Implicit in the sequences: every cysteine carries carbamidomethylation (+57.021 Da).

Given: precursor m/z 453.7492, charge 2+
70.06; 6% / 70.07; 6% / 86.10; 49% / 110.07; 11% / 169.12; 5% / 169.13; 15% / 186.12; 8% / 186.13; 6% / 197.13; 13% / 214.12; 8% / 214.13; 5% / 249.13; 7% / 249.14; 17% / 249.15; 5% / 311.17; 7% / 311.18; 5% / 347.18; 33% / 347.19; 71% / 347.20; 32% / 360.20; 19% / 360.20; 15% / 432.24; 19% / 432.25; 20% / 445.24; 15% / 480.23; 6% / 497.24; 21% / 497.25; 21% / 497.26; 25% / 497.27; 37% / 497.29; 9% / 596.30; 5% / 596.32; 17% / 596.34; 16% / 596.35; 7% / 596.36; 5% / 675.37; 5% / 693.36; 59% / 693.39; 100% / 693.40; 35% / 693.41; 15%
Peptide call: (carb)-GLPVHGQR 0.85
Modified residues: carbamylation on the N-terminus
Chemical formula: C38H63N15O11
Monoisotopic mass: 905.4831 Da
Precursor error: +0.8 ppm
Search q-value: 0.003
From protein: Small ribosomal subunit protein uS13 (rpsM, A0ABM9GRA0)
Residues: 95-102
Neutral mass: 905.484 Da
Peaks accounted for: 70.07 immonium P, 86.10 immonium L/I, 110.07 immonium H, 169.13 internal PV-CO, 186.12 a2, 197.13 internal PV, 214.12 b2, 249.13 y4 2+, 311.17 b3, 347.19 y6 2+, 360.20 y3, 445.24 precursor-NH3 2+, 480.23 y4-NH3, 497.26 y4, 596.32 y5, 693.39 y6

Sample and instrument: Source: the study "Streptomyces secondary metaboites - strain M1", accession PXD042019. Sampled organism(s): Streptomyces globisporus. Recorded for this sample: strain: M1 (rhizosphere isolate); material: mycelium (intracellular proteins); time: 3 days; extract: tryptic/Lys-C peptides of TCA-precipitated protein. The sample was digested using trypsin. Recorded on TripleTOF 5600.